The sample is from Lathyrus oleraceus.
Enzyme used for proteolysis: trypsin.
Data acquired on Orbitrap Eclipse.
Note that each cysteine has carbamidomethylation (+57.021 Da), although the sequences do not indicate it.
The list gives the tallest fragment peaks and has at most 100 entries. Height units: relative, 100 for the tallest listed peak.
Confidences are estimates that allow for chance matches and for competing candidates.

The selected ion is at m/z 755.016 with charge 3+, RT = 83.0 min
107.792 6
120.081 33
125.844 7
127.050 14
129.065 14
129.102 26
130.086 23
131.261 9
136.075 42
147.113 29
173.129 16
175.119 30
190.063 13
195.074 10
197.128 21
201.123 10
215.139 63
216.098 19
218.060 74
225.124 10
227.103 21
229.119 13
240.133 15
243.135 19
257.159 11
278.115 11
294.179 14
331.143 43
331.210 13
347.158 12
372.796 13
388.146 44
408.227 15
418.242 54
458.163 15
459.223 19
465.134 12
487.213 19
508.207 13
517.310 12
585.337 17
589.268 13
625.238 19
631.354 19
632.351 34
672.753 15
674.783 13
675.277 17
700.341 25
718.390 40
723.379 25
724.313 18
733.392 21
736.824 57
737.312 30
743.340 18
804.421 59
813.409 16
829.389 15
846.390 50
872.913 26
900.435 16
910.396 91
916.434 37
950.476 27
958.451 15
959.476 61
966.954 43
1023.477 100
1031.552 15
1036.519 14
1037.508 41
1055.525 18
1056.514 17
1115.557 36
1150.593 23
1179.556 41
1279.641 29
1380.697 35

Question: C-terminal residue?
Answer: Lysine, written K.

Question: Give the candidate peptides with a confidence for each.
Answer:
1. CGLTSSNYTELSHLYENFK [very high]

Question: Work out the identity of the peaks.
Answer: 120.081 -> immonium F, 129.102 -> y1-H2O, 130.086 -> y1-NH3, 136.075 -> immonium Y, 147.113 -> y1, 190.063 -> a2, 218.060 -> b2, 294.179 -> y2, 331.143 -> b3, 408.227 -> y3, 508.207 -> internal NYTE, 700.341 -> y5, 813.409 -> y6, 829.389 -> y13^2, 872.913 -> y14^2, 916.434 -> y15^2, 950.476 -> y7, 958.451 -> y16-NH3^2, 966.954 -> y16^2, 1023.477 -> y17^2, 1037.508 -> y8, 1150.593 -> y9, 1279.641 -> y10, 1380.697 -> y11

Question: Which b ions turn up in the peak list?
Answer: b2 and b3.